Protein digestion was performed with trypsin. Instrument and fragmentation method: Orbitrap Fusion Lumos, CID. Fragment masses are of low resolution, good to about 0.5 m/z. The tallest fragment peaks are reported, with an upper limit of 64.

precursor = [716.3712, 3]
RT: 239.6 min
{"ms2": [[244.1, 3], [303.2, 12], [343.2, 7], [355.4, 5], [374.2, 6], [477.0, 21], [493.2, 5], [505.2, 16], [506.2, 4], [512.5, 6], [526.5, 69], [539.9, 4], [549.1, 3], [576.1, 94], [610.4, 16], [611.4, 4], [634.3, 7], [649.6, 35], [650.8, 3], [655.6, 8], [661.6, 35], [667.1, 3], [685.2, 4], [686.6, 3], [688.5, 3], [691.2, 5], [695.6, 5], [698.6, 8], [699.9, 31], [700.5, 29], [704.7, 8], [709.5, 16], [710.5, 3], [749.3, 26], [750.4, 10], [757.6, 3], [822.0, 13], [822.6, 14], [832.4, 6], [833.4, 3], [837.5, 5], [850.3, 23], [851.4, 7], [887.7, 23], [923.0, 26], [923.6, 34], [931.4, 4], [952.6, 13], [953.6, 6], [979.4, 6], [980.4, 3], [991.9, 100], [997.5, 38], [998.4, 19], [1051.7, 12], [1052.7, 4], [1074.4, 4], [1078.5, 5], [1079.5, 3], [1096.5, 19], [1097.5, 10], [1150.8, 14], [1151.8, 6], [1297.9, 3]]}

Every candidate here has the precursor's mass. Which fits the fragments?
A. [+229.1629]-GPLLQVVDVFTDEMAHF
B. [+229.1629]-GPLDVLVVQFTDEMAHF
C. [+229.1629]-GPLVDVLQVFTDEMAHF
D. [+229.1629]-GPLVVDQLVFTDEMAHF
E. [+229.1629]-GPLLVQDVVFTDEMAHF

Option E.

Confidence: 0.99
Peaks accounted for:
303.2: y2
374.2: y3
477.0: b7^2
505.2: y4
506.2: y4 iso1
526.5: b8^2
539.9: y9-H2O^2
576.1: b9^2
610.4: b4
611.4: b4 iso1
634.3: y5
649.6: b10^2
699.9: b11^2
709.5: b5
710.5: b5 iso1
749.3: y6
750.4: y6 iso1
757.6: b12^2
822.0: b13^2
832.4: y7-H2O
833.4: y7-H2O iso1
837.5: b6
850.3: y7
851.4: y7 iso1
887.7: b14^2
923.0: b15^2
952.6: b7
953.6: b7 iso1
979.4: y8-H2O
980.4: y8-H2O iso1
991.9: b16^2
997.5: y8
998.4: y8 iso1
1051.7: b8
1052.7: b8 iso1
1078.5: y9-H2O
1079.5: y9-H2O iso1
1096.5: y9
1097.5: y9 iso1
1150.8: b9
1151.8: b9 iso1
1297.9: b10